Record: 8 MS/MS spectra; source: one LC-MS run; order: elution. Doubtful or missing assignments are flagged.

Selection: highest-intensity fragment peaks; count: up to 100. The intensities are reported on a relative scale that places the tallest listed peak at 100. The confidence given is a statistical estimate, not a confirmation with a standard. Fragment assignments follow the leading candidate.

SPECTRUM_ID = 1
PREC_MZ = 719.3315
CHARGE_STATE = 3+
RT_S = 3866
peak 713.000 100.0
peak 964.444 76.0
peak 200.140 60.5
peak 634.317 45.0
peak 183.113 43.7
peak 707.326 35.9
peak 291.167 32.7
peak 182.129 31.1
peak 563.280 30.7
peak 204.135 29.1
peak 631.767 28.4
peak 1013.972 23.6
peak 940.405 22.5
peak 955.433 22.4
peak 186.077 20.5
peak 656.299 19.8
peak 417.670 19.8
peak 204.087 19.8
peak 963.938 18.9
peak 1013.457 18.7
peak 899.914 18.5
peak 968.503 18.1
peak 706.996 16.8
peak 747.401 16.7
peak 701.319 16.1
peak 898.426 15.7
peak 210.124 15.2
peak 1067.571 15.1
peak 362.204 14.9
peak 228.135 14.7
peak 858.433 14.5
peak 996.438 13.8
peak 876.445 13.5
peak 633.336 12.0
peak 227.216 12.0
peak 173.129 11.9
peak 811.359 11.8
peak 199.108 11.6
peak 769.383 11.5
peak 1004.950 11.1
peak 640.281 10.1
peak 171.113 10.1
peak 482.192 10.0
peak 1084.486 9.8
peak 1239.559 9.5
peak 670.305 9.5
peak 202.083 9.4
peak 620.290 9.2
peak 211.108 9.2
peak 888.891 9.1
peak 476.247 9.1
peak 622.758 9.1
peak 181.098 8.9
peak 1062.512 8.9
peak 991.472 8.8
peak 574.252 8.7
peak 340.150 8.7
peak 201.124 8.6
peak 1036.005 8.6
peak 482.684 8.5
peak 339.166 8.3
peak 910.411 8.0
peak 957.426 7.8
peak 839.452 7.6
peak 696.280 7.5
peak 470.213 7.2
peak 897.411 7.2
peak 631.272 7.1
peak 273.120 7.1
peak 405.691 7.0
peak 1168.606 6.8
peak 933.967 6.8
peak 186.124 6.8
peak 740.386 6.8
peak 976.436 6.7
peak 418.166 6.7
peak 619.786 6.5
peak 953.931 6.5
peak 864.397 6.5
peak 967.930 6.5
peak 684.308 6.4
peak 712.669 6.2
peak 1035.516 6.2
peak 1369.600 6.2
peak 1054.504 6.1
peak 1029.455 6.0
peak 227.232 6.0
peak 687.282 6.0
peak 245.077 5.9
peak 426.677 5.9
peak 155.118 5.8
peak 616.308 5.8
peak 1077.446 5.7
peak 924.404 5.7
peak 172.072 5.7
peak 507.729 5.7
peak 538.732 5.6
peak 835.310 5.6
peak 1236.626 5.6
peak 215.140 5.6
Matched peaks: y2 +GK at 204.135 | y3 +S at 291.167 | y4 +A at 362.204 | y5 +N at 476.247 | y6 +S at 563.280 | y7 +A at 634.317 | y8 +L at 747.401 | y9 +E at 876.445 | y10 +D at 991.472 | y11 +A at 1062.512 | b2 +QV at 228.135 | b7++ at 426.677 | y2-H2O at 186.124 | y7-H2O at 616.308 | y9-H2O at 858.433 | b2-H2O at 210.124 | b2-NH3 at 211.108 | b3-H2O at 339.166 | b3-NH3 at 340.150 | b7-H2O++ at 417.670 | b7-NH3++ at 418.166 | b8-H2O++ at 482.192 | b8-NH3++ at 482.684 | b9-NH3 at 1077.446 | b9-H2O++ at 538.732 | b10-H2O++ at 574.252 | b11-H2O++ at 631.767 | b16-H2O++ at 888.891 | b17-H2O++ at 924.404 | b18-H2O++ at 967.930 | b19-H2O++ at 996.438 | a2 at 200.140 | int ASN at 273.120
Interpretation: QVEAERDELADELASNASGK, carrying an aluminium ion in place of three protons (+23.958 Da) at an undetermined site
How sure: 90%
Could also be: n/a

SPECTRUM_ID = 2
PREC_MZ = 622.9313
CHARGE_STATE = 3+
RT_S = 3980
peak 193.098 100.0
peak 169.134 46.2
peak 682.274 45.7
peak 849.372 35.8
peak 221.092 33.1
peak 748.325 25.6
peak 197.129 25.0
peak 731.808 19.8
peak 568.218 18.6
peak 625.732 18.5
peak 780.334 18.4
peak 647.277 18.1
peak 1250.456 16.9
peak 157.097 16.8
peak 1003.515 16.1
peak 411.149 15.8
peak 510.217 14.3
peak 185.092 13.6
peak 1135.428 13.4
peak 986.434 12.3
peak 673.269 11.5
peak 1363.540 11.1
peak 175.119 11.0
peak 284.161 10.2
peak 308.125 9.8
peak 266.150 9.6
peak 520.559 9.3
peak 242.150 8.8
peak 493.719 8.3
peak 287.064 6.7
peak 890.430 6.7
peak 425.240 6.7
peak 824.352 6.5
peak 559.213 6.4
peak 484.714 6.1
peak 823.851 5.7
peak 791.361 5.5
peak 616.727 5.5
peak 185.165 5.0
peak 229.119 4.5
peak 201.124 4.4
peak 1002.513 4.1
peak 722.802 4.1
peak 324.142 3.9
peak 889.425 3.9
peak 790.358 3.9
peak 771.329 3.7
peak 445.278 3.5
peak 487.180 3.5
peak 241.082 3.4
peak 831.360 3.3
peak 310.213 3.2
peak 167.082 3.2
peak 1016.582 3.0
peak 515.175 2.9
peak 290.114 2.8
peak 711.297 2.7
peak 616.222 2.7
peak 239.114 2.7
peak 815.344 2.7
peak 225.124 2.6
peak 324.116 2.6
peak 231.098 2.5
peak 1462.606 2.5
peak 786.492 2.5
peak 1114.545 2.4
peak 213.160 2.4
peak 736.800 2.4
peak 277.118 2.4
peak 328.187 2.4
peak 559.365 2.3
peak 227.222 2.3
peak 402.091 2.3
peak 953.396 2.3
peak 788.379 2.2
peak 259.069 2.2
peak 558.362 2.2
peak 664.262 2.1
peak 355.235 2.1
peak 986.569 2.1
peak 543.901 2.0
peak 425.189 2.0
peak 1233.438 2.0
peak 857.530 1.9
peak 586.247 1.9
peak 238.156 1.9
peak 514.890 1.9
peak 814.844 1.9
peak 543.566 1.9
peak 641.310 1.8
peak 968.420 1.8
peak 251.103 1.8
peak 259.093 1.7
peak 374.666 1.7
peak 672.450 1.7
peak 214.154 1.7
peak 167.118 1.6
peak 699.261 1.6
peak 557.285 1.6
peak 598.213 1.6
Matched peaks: y1 +R at 175.119 | y2 +C[+45.9877] at 324.116 | y3 +S at 411.149 | y4 +V at 510.217 | y5 +H at 647.277 | y5++ at 324.142 | y6 +T at 748.325 | y6++ at 374.666 | y7 +T at 849.372 | y7++ at 425.189 | y8 +H at 986.434 | y8++ at 493.719 | y9 +C[+45.9877] at 1135.428 | y9++ at 568.218 | y10 +D at 1250.456 | y10++ at 625.732 | y11 +L at 1363.540 | y11++ at 682.274 | y12 +V at 1462.606 | y12++ at 731.808 | y13++ +P at 780.334 | y13+++ at 520.559 | y14++ +S at 823.851 | b2 +GY at 221.092 | b3 +S at 308.125 | y7-H2O at 831.360 | y8-H2O at 968.420 | y8-H2O++ at 484.714 | y9-H2O++ at 559.213 | y10-NH3 at 1233.438 | y10-H2O++ at 616.727 | y11-H2O++ at 673.269 | y12-H2O++ at 722.802 | y13-H2O++ at 771.329 | y14-H2O++ at 814.844 | y14-NH3++ at 815.344 | b3-H2O at 290.114 | a2 at 193.098 | int SP-CO at 157.097 | int SP-H2O at 167.082 | int PV-CO at 169.134 | int SP at 185.092 | int VL-CO at 185.165 | int PV at 197.129 | int LD-CO at 201.124 | int VL at 213.160 | int LD at 229.119 | int HT at 239.114 | int YS at 251.103 | int C[+45.9877]H-CO at 259.069 | int SPV-H2O at 266.150 | int SPV at 284.161 | int C[+45.9877]H at 287.064 | int PVL at 310.213 | int VLD at 328.187 | int DC[+45.9877]H at 402.091 | int PVLD at 425.240 | int LDC[+45.9877]H at 515.175 | int PVLDC[+45.9877]H at 711.297 | y14++ M+1 at 824.352
Interpretation: GYSPVLDC[+45.9877]HTTHVSC[+45.9877]R
How sure: 90%
Could also be: n/a

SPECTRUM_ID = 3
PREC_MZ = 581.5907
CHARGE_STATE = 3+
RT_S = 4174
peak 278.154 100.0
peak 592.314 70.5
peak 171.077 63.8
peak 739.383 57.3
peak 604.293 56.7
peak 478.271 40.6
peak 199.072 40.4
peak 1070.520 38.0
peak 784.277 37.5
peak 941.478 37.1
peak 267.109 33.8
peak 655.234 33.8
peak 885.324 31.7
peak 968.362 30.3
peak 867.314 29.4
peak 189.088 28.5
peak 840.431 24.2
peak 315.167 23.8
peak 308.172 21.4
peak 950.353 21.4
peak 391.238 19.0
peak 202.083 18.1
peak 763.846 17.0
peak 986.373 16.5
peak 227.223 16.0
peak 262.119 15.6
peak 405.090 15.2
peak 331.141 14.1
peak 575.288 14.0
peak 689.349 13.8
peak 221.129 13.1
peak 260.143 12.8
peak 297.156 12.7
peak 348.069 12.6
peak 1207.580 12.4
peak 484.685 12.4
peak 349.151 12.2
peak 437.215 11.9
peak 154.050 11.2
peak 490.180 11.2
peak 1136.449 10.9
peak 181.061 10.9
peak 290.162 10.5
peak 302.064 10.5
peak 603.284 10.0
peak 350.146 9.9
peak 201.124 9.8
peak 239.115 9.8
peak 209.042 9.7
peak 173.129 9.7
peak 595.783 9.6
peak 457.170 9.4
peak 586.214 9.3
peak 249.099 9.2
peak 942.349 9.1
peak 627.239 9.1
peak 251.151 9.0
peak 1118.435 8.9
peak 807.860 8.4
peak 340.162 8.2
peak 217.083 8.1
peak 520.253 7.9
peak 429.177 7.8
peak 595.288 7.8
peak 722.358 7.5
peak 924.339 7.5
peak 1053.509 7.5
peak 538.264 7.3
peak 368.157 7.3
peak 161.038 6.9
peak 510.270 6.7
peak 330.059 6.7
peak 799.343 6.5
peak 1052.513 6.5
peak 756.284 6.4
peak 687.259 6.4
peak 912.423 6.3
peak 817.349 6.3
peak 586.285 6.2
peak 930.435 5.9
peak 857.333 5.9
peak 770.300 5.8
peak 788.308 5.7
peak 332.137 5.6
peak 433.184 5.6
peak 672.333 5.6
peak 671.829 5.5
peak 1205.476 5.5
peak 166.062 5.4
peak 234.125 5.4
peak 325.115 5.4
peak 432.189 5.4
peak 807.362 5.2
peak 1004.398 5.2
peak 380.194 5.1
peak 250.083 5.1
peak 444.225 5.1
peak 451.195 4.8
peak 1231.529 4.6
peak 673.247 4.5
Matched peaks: y2 +MK at 278.154 | y3 +I at 391.238 | y4 +S at 478.271 | y5 +N at 592.314 | y6 +F at 739.383 | y7 +T at 840.431 | y8 +T at 941.478 | y9 +E at 1070.520 | y10 +H at 1207.580 | y10++ at 604.293 | y12++ +GI at 689.349 | y13++ +C[+45.9877] at 763.846 | y14++ +S at 807.362 | b2 +ES at 217.083 | b6 at 673.247 | y2-H2O at 260.143 | y5-NH3 at 575.288 | y6-NH3 at 722.358 | y9-H2O at 1052.513 | y10-H2O++ at 595.288 | y10-NH3++ at 595.783 | b2-H2O at 199.072 | b3-H2O at 348.069 | b4-H2O at 405.090 | b6-H2O at 655.234 | b7-H2O at 784.277 | b8-H2O at 885.324 | b9-H2O at 986.373 | a2 at 189.088 | int SI-CO at 173.129 | int SI at 201.124 | int NS at 202.083 | int FN-CO at 234.125 | int HE-CO at 239.115 | int HE-H2O at 249.099 | int IH at 251.151 | int FN at 262.119 | int HE at 267.109 | int NSI-H2O at 297.156 | int GIH at 308.172 | int NSI at 315.167 | int FNS-H2O at 331.141 | int FNS at 349.151 | int HET-H2O at 350.146 | int HET at 368.157 | int IHE at 380.194 | int GIHE at 437.215 | int C[+45.9877]GIH at 457.170 | y14++ M+1 at 807.860 | y9-H2O M+1 at 1053.509
Interpretation: ESC[+45.9877]GIHETTFNSIMK
How sure: 90%
Could also be: n/a

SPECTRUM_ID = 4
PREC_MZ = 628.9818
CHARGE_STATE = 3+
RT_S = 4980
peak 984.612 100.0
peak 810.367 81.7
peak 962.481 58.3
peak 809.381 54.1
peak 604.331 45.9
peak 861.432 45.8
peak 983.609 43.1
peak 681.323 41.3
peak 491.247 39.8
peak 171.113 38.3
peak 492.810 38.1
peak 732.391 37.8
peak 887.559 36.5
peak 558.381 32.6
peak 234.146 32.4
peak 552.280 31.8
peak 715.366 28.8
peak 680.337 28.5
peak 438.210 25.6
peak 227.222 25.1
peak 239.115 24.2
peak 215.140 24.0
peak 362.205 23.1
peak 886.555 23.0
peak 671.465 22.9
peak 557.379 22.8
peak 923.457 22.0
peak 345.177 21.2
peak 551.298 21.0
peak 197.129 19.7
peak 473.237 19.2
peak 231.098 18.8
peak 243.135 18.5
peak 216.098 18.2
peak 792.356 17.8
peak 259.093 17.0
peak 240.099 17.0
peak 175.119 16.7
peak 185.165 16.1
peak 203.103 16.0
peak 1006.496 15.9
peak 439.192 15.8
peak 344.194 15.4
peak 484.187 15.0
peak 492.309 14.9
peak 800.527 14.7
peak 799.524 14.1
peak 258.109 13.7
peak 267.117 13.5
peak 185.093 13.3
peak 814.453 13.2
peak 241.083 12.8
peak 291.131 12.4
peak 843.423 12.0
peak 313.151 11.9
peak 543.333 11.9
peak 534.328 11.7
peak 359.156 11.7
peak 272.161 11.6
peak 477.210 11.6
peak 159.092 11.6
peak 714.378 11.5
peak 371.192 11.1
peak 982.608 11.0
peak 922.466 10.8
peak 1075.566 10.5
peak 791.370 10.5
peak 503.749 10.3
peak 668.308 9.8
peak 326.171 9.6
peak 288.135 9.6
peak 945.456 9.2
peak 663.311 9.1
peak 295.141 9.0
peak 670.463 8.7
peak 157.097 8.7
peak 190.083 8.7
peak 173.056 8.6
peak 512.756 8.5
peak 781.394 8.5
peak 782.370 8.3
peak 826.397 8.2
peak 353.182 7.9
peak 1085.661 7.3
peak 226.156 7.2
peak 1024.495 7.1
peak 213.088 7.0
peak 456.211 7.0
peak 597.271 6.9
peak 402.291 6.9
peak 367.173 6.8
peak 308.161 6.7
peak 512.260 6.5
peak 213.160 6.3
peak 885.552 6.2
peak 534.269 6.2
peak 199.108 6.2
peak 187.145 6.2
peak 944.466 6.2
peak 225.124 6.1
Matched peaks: y2 +SK at 234.146 | y3 +Q at 362.205 | y4 +E at 491.247 | y5 +L at 604.331 | y6 +Q at 732.391 | y7 +E at 861.432 | y8 +T at 962.481 | y9 +L at 1075.566 | b2 +HT at 239.115 | b4 +Q(deam)A at 439.192 | b5 +L at 552.280 | b6 +E at 681.323 | b7 +E at 810.367 | b8 +L at 923.457 | b9 +T at 1024.495 | b9++ at 512.756 | b14++ at 826.397 | y3-H2O at 344.194 | y3-NH3 at 345.177 | y4-H2O at 473.237 | y6-H2O at 714.378 | y6-NH3 at 715.366 | y7-H2O at 843.423 | y8-H2O at 944.466 | y8-NH3 at 945.456 | b5-H2O at 534.269 | b6-H2O at 663.311 | b7-H2O at 792.356 | b9-H2O at 1006.496 | b9-H2O++ at 503.749 | a7 at 782.370 | int EQL-H2O at 353.182 | int TEQ at 359.156 | int EQL at 371.192
Interpretation: HTQ(deam)ALEELTEQLEQSK
How sure: 55%
Could also be: HTQALEELTEQLEQSK picked at isotope +1 (prob. 15%)
The extra dalton could be deamidation or an isotope peak.

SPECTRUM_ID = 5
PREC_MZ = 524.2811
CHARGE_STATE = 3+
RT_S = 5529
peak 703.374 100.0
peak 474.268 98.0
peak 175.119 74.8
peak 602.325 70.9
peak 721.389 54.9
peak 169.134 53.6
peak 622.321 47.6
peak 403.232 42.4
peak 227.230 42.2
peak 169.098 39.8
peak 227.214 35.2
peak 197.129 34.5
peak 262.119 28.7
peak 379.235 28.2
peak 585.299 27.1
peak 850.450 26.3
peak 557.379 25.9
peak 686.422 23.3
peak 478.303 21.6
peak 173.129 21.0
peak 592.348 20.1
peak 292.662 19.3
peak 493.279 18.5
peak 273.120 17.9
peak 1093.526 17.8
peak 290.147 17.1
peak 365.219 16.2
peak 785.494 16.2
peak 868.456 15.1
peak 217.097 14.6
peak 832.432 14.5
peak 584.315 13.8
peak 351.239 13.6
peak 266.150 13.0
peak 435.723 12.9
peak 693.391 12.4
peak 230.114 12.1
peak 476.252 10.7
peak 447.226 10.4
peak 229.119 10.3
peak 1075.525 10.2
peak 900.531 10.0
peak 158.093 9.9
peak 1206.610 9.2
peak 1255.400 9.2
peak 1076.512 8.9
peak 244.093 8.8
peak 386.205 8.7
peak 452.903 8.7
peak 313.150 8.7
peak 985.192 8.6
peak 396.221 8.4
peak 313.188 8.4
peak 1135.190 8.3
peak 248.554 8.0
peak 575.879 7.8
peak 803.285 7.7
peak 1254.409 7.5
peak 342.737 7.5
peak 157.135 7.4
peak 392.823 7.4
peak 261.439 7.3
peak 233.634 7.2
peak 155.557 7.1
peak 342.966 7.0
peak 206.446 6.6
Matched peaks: y1 +R at 175.119 | y2 +D at 290.147 | y3 +L at 403.232 | y4 +A at 474.268 | y5 +Q at 602.325 | y6 +T at 703.374 | y7 +F at 850.450 | y9 +NQ(deam) at 1093.526 | y10 +I at 1206.610 | b2 +VP at 197.129 | b4 +PA at 365.219 | b5 +I at 478.303 | b6 +N at 592.348 | b7 +Q(deam) at 721.389 | b8 +F at 868.456 | y1-NH3 at 158.093 | y2-NH3 at 273.120 | y3-NH3 at 386.205 | y5-H2O at 584.315 | y5-NH3 at 585.299 | y5-H2O++ at 292.662 | y7-H2O at 832.432 | y9-H2O at 1075.525 | y9-NH3 at 1076.512 | a2 at 169.134 | a7 at 693.391 | int PA at 169.098 | int LD at 229.119 | int TQ at 230.114 | int NQ(deam) at 244.093 | int PPA at 266.150 | int QAL at 313.188 | int PPAI at 379.235 | int PPAIN at 493.279 | int PPAINQ(deam) at 622.321
Interpretation: VPPAINQ(deam)FTQALDR
How sure: 85%
Could also be: VPPAIN(deam)QFTQALDR (prob. 15%)
The site of the modification is ambiguous.

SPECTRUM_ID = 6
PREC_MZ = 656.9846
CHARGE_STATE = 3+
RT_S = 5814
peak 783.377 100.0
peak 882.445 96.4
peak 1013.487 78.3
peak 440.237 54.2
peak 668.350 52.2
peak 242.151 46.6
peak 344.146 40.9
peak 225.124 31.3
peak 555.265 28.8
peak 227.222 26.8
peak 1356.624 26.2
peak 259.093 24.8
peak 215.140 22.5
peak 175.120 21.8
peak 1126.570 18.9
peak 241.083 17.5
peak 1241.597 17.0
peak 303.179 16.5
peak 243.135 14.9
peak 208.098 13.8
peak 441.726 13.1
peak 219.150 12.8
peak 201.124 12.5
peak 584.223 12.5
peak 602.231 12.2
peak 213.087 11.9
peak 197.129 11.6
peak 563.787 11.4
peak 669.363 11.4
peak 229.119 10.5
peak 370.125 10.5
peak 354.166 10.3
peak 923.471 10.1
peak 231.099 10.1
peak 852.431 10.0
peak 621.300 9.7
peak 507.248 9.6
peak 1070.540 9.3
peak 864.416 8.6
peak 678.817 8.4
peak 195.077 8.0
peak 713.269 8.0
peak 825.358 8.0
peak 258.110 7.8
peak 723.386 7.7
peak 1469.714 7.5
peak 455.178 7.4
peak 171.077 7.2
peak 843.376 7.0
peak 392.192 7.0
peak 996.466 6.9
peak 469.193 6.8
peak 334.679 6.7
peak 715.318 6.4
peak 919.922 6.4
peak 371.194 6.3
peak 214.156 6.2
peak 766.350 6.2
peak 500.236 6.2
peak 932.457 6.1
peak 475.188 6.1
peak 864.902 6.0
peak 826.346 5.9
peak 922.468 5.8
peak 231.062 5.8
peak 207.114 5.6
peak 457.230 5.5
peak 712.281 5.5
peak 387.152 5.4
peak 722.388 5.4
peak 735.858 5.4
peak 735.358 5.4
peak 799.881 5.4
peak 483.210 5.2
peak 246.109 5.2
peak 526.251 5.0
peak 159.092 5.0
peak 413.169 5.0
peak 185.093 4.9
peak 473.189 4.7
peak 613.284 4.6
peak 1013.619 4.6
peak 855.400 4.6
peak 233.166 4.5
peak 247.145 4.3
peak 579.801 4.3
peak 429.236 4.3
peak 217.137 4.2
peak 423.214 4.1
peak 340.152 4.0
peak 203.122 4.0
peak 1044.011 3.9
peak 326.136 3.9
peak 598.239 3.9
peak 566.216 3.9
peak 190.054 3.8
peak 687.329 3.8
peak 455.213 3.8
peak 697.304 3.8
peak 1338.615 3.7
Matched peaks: y1 +R at 175.120 | y2 +Q at 303.179 | y3 +H at 440.237 | y4 +D at 555.265 | y5 +L at 668.350 | y5++ at 334.679 | y6 +D at 783.377 | y6++ at 392.192 | y7 +V at 882.445 | y7++ at 441.726 | y8 +M at 1013.487 | y8++ at 507.248 | y9 +L at 1126.570 | y9++ at 563.787 | y10 +D at 1241.597 | y10++ at 621.300 | y11 +D at 1356.624 | y11++ at 678.817 | y12 +L at 1469.714 | y12++ at 735.358 | y13++ +E at 799.881 | b2 +LQ at 242.151 | b3 +Q(deam) at 371.194 | b4 +E at 500.236 | b7 +LDD at 843.376 | y3-NH3 at 423.214 | y6-NH3 at 766.350 | y8-NH3 at 996.466 | y11-H2O at 1338.615 | y14-H2O++ at 855.400 | y15-NH3++ at 919.922 | b2-NH3 at 225.124 | b3-NH3 at 354.166 | b4-NH3 at 483.210 | b7-H2O at 825.358 | b7-NH3 at 826.346 | a2 at 214.156 | int LD-CO at 201.124 | int EL-CO at 215.140 | int LD at 229.119 | int DD at 231.062 | int Q(deam)E-CO at 231.099 | int Q(deam)E-H2O at 241.083 | int EL at 243.135 | int QQ(deam) at 258.110 | int Q(deam)E at 259.093 | int LDD at 344.146 | int QQ(deam)E at 387.152 | int LDDL at 457.230 | int ELDD at 473.189 | int DDLM at 475.188 | y12++ M+1 at 735.858
Interpretation: LQQ(deam)ELDDLMVDLDHQR
How sure: 95%
Could also be: LQ(deam)QELDDLMVDLDHQR (prob. 5%)
The site of the modification is ambiguous.

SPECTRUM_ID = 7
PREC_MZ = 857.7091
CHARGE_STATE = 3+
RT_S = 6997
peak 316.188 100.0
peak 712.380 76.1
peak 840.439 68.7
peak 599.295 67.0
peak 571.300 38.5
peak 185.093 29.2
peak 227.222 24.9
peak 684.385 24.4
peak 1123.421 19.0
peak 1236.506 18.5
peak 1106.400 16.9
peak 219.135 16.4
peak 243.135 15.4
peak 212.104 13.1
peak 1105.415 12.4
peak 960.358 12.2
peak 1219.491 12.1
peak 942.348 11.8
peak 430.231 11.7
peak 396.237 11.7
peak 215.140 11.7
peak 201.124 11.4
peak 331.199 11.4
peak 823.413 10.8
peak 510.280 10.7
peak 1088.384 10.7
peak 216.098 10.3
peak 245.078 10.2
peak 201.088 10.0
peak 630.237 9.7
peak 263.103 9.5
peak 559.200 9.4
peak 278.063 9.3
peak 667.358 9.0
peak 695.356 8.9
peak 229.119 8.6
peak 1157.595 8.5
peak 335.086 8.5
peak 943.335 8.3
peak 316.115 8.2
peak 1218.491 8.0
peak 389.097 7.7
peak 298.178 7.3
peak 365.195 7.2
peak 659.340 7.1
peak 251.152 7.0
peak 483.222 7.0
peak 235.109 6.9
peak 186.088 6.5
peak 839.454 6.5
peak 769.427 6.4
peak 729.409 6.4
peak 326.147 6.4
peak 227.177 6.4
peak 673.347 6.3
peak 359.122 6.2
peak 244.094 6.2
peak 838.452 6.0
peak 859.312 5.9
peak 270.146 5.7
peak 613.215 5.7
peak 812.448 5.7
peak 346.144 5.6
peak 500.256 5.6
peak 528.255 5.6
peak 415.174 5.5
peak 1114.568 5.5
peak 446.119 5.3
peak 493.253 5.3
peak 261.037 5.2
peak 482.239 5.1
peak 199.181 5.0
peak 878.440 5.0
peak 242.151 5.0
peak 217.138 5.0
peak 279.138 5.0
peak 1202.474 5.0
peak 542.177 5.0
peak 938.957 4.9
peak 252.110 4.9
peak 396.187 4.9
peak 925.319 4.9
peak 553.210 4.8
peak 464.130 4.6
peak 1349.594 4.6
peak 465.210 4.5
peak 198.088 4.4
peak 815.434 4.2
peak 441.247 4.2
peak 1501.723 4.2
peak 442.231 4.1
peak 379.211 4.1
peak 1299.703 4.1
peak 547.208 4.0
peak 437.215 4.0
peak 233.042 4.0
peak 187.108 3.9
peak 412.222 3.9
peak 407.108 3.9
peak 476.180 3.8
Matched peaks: y2 +SL at 219.135 | y3 +P at 316.188 | y4 +N at 430.231 | y7 +GAT at 659.340 | y9 +GV at 815.434 | b2 +AE at 201.088 | b3 +D at 316.115 | b5 +EN at 559.200 | b6 +A at 630.237 | b8 +ND at 859.312 | b9 +T at 960.358 | b10 +Y at 1123.421 | b11 +I at 1236.506 | b12 +I at 1349.594 | y2-H2O at 201.124 | y3-H2O at 298.178 | y4-H2O at 412.222 | b5-NH3 at 542.177 | b6-NH3 at 613.215 | b9-H2O at 942.348 | b9-NH3 at 943.335 | b10-H2O at 1105.415 | b10-NH3 at 1106.400 | b11-H2O at 1218.491 | b11-NH3 at 1219.491 | int C[+45.9877]QG at 335.086 | int DEN at 359.122 | int EC[+45.9877]Q-H2O at 389.097 | int EC[+45.9877]Q at 407.108 | int EC[+45.9877]QG at 464.130
Interpretation: AEDENANDTYIIEC[+45.9877]QGVGATNPSL picked at isotope +1
How sure: 90%
Could also be: n/a

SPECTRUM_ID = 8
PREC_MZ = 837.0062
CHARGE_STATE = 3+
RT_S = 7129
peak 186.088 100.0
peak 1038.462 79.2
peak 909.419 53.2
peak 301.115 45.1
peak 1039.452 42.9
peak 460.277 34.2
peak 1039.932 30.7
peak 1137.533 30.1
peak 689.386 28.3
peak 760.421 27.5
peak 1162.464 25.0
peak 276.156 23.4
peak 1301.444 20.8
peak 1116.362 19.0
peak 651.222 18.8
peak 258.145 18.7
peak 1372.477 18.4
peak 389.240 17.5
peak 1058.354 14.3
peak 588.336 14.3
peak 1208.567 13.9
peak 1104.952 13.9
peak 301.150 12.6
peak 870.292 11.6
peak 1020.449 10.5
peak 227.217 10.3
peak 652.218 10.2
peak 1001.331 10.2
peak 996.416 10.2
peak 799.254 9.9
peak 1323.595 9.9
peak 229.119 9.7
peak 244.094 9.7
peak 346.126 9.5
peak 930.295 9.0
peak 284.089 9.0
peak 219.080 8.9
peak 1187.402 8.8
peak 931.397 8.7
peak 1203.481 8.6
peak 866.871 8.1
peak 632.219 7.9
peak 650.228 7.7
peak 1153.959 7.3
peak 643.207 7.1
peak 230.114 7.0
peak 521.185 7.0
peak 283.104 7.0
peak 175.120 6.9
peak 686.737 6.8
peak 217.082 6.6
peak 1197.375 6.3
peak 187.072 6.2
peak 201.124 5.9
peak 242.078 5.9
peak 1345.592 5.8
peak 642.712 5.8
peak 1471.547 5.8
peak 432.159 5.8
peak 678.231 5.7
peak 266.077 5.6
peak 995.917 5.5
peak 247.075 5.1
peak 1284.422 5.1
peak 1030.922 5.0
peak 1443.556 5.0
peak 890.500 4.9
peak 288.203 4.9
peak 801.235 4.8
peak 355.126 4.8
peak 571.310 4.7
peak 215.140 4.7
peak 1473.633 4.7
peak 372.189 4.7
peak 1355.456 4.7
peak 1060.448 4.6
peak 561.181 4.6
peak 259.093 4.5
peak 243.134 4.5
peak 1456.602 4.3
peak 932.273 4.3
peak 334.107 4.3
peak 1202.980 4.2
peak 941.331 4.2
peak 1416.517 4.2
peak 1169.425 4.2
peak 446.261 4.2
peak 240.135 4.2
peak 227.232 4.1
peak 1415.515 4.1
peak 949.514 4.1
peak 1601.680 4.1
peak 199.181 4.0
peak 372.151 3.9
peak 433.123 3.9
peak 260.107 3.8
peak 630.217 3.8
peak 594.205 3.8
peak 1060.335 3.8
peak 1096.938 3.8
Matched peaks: nothing assigned
Interpretation: unknown

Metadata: The origin of the sample is Danio rerio. The study asks how the germline-specific cap-binding protein eIF4E1b stores and represses maternal mRNAs in zebrafish. Interaction partners were identified by anti-GFP immunoprecipitation with mass spectrometry from oocytes and embryos expressing GFP-tagged eIF4E1b or eIF4E1c, with wild-type lysates as bead controls. TMT proteomics of embryo stages and proteomics of mutant gonads were also performed. Anti-GFP agarose immunoprecipitation from oocyte or embryo lysates, on-bead tryptic digestion; nanoLC (PepMap C18, 120 min gradient) on Orbitrap Exploris 480 or Orbitrap Eclipse with FAIMS, data-dependent acquisition. Digestion enzyme: trypsin. Fragmentation method: HCD.